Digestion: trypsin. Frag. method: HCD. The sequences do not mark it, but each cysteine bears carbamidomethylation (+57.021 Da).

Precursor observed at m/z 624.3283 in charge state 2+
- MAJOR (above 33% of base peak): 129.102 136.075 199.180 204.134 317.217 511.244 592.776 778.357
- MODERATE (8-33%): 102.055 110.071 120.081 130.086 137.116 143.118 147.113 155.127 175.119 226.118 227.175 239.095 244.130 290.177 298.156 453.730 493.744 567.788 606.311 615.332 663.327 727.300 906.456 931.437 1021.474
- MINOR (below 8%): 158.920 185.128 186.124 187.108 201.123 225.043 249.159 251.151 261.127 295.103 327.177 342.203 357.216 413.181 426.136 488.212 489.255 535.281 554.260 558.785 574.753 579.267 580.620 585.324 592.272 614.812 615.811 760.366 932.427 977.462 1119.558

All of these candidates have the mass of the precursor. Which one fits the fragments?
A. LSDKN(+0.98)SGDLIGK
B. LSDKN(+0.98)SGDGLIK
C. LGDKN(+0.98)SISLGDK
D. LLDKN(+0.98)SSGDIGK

Best fit: D

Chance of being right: 99%
Ion assignments:
mz,ion
147.11,y1
204.13,y2
317.22,y3
663.33,y7
778.36,y8
906.46,y9
453.73,y9++
1021.47,y10
511.24,y10++
567.79,y11++
227.18,b2
342.20,b3
585.32,b5
931.44,b9
129.10,y1-H2O
130.09,y1-NH3
186.12,y2-H2O
187.11,y2-NH3
558.79,y11-H2O++
199.18,a2
615.81,p-NH3++
244.13,int. DK
357.22,int. LDK